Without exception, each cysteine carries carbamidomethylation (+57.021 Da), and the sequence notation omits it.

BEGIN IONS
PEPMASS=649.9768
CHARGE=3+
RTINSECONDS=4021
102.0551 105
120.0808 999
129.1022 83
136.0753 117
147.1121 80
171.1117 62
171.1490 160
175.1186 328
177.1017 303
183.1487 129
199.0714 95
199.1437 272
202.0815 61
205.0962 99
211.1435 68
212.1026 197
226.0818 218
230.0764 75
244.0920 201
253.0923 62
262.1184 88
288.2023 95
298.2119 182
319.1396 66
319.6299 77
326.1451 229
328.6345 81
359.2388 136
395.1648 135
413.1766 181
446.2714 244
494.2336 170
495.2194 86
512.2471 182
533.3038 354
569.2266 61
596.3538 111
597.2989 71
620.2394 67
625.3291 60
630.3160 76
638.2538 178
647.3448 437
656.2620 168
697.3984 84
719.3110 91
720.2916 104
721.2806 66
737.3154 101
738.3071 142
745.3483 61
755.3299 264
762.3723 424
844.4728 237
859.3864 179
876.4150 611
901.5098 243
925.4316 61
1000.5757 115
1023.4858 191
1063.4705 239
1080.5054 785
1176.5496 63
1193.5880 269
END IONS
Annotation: 175.1186 [y1 +R], 288.2023 [y2 +I], 359.2388 [y3 +A], 446.2714 [y4 +S], 533.3038 [y5 +S], 647.3448 [y6 +N], 762.3723 [y7 +D], 876.4150 [y8 +N], 1023.4858 [y9 +F], 512.2471 [y9++], 1080.5054 [y10 +G], 1193.5880 [y11 +I], 597.2989 [y11++], 244.0920 [b2 +EN], 569.2266 [b5 +PNN], 656.2620 [b6 +S], 755.3299 [b7 +V], 925.4316 [b9 +IG], 630.3160 [y6-NH3], 745.3483 [y7-NH3], 859.3864 [y8-NH3], 1063.4705 [y10-NH3], 226.0818 [b2-H2O], 638.2538 [b6-H2O], 737.3154 [b7-H2O], 738.3071 [b7-NH3], 102.0551 [a1], 171.1117 [internal IG], 177.1017 [internal GF-CO], 202.0815 [internal NS], 205.0962 [internal GF], 212.1026 [internal NP], 230.0764 [internal ND], 262.1184 [internal FN], 319.1396 [internal GFN], 326.1451 [internal NPN], 413.1766 [internal PNNS], 625.3291 [internal PNNSVI], 120.0808 [F immonium]
ID: ENPNNSVIGFNDNSSAIR
Estimated probability: 99%
Molecular formula: C80H126N26O31
Monoisotopic mass: 1946.9082 Da
Mass error: +0.2 ppm
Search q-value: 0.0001
Observed mass: 1946.909 Da

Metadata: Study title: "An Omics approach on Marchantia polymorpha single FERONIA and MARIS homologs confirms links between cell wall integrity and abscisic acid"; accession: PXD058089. Sample from Marchantia polymorpha. Experimental condition: run type: fraction series; material: thallus with rhizoids; pooled conditions: Tak-1, Tak-2, Mpfer-1, Mpmri-1; extract: strong cation exchange fractionation; fraction: SCX fraction 5. Enzyme: trypsin. Instrument = Q Exactive Plus; fragmentation = HCD.